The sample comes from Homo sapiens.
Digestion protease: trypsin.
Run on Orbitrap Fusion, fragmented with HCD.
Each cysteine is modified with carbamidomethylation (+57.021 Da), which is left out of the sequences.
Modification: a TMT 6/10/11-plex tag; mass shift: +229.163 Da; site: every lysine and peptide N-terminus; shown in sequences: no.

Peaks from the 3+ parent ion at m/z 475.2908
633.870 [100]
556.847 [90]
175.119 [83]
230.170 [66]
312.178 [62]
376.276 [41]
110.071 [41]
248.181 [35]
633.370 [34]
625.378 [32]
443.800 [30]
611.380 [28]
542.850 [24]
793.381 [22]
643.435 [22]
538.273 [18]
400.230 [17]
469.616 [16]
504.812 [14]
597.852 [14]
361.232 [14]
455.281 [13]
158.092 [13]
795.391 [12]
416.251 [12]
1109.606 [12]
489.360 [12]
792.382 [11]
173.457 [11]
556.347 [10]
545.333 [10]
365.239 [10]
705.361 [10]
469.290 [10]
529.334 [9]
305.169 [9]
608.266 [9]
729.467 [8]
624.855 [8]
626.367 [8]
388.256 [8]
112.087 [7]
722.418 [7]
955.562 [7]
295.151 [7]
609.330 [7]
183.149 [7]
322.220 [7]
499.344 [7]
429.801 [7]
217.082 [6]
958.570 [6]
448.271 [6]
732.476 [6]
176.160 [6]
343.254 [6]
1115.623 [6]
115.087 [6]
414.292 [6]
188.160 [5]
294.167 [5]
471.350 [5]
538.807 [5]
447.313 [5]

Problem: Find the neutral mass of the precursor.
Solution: Take the m/z, subtract 1.00728, multiply what remains by 3, and you get 1422.851 Da.

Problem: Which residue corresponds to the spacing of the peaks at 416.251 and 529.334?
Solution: It works out to 113.083, which fits leucine or isoleucine (L/I) (residue mass 113.084).

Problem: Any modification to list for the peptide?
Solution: None to report.

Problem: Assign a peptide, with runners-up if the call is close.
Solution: WLKPEHR
How sure: confident, 99%

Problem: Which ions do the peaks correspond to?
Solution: 110.071 Imm-H | 112.087 Imm-R-NH3 | 158.092 y(1)-NH3 | 175.119 y(1) | 230.170 cleaved tag | 294.167 y(2)-H2O | 295.151 y(2)-NH3 | 312.178 y(2) | 388.256 a(1) | 416.251 b(1) | 443.800 b(3)++ | 448.271 y(5)++ | 469.290 precursor-H2O+++ | 469.616 precursor-NH3+++ | 504.812 y(6)++ | 529.334 b(2) | 538.273 y(4) | 556.847 b(5)++ | 625.378 b(6)++

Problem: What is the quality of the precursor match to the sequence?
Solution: m/z calculated: 475.2907. Resulting error: +0.3 ppm.

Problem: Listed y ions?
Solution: y1, y2, y4, y5 and y6.